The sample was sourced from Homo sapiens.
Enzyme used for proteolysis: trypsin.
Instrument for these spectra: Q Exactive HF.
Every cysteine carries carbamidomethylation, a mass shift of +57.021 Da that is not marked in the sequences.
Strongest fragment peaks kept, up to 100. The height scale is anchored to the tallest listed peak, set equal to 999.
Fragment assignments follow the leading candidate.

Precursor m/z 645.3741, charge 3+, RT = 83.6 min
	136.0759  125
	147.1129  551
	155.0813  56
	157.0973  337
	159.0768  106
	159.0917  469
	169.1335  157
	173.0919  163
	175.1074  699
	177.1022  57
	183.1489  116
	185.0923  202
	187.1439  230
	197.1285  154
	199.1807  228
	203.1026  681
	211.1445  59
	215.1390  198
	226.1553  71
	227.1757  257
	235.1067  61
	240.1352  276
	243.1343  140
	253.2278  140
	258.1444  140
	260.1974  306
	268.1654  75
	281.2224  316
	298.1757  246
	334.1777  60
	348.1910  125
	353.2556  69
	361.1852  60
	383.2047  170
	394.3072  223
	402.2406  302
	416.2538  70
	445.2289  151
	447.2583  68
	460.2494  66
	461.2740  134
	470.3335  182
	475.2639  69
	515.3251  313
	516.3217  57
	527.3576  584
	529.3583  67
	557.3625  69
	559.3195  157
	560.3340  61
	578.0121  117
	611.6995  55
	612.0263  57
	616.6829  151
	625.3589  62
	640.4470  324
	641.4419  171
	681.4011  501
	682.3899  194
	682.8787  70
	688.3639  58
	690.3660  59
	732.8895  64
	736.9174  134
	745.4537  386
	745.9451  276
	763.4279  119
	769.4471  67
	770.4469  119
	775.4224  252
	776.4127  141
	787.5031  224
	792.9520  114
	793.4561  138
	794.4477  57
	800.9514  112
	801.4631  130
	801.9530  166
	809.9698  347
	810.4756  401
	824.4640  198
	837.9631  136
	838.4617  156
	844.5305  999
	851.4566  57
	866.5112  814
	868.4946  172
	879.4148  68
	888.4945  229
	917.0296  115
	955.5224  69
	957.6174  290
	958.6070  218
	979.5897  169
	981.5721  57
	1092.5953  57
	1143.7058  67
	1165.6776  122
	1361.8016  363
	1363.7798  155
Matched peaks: no assignments
First choice: no confident match
Measured neutral mass: 1933.100 Da